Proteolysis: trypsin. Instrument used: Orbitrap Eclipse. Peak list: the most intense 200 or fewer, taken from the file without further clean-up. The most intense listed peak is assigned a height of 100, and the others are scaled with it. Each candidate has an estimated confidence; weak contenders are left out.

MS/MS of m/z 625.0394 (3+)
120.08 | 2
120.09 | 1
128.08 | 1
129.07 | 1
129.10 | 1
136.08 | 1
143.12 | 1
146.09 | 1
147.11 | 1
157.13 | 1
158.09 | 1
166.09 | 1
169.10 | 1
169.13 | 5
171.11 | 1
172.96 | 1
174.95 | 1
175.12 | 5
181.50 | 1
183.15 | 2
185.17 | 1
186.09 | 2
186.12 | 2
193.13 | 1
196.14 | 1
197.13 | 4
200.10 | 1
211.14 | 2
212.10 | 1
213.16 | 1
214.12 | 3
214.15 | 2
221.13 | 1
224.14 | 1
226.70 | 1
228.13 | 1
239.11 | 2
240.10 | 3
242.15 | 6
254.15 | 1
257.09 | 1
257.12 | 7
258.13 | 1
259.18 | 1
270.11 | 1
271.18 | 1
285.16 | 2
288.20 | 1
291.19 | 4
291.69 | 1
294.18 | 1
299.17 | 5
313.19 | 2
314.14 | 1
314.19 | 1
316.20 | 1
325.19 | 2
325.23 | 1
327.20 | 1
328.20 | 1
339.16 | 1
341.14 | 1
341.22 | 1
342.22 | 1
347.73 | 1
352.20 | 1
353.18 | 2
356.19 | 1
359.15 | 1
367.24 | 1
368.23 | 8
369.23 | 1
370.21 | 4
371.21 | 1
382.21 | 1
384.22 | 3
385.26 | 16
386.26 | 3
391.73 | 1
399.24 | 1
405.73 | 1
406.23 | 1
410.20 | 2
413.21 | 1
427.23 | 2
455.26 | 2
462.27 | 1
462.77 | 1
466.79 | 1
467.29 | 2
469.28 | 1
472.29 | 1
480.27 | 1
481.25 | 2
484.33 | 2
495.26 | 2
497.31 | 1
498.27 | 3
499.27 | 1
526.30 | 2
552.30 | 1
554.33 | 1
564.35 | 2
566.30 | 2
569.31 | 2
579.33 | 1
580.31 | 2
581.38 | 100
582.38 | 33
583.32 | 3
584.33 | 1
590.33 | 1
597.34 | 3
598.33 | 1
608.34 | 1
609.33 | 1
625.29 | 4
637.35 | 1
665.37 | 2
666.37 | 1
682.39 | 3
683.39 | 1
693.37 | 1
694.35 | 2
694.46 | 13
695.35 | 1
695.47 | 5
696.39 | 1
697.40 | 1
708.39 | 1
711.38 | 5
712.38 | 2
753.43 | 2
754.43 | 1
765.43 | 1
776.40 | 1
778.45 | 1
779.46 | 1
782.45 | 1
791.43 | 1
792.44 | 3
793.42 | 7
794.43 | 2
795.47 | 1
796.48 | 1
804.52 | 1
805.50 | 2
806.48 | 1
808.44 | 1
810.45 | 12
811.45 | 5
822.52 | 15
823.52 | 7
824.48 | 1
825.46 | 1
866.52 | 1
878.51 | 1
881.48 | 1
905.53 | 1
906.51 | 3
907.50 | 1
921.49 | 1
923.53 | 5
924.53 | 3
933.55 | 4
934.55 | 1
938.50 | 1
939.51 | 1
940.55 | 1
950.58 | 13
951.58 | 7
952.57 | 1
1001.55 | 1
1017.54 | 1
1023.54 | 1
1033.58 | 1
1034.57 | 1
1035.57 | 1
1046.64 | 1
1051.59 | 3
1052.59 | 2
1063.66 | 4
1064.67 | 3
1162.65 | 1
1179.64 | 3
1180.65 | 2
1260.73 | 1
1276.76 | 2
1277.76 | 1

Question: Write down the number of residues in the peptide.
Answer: 18 residues long.

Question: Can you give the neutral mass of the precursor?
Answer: The m/z less the proton mass (1.00728), all multiplied by 3, is 1872.096 Da.

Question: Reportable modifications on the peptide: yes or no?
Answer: The answer is no.

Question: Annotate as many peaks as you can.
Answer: y1 +R 175.12, y2 +L 288.20, y3 +P 385.26, y3++ 193.13, y4 +V 484.33, y5 +P 581.38, y5++ 291.19, y6 +L 694.46, y6++ 347.73, y7 +Q 822.52, y8 +Q 950.58, y9 +L 1063.66, b2 +GA 129.07, b3 +L 242.15, b4 +G 299.17, b5 +Q 427.23, b6 +A 498.27, b7 +V 597.34, b8 +N 711.38, b9 +V 810.45, b10 +L 923.53, b11 +Q 1051.59, b12 +Q 1179.64, y1-NH3 158.09, y2-NH3 271.18, y3-NH3 368.23, y5-NH3 564.35, y7-NH3 805.50, y8-NH3 933.55, y9-NH3 1046.64, y14-NH3++ 779.46, b3-H2O 224.14, b5-NH3 410.20, b6-NH3 481.25, b7-H2O 579.33, b7-NH3 580.31, b8-H2O 693.37, b8-NH3 694.35, b9-H2O 792.44, b9-NH3 793.42, b10-H2O 905.53, b10-NH3 906.51, b11-H2O 1033.58, b11-NH3 1034.57, a3 214.15, a5 399.24, a8 683.39, a9 782.45, internal-LG-CO 143.12, internal-PV-CO 169.13, internal-LG 171.11, internal-LP-CO 183.15, internal-VL-CO 185.17, internal-GQ 186.09, internal-VN-CO 186.12, internal-PV 197.13, internal-QA 200.10, internal-LP 211.14, internal-VL 213.16, internal-VN 214.12, internal-QQ 257.12, internal-AVN 285.16, internal-VNV 313.19, internal-NVL 327.20, internal-VLQ 341.22, internal-GQAV 356.19, internal-LQQ 370.21, internal-AVNV 384.22, internal-NVLQ 455.26, internal-VLQQ 469.28, internal-QQ isotope 258.13, y5++ isotope 291.69, internal-VNV isotope 314.19, y3-NH3 isotope 369.23, internal-LQQ isotope 371.21, y3 isotope 386.26, b6 isotope 499.27, y5 isotope 582.38, b8-NH3 isotope 695.35, y6 isotope 695.47, b8 isotope 712.38, b9-NH3 isotope 794.43, b9 isotope 811.45, y7 isotope 823.52, b10 isotope 924.53, y8-NH3 isotope 934.55, y8 isotope 951.58, b11-NH3 isotope 1035.57, b11 isotope 1052.59, y9 isotope 1064.67, b12 isotope 1180.65

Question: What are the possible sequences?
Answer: GALGQAVNVLQQLPVPLR
Conf.: confident, 99%
Alternatives: n/a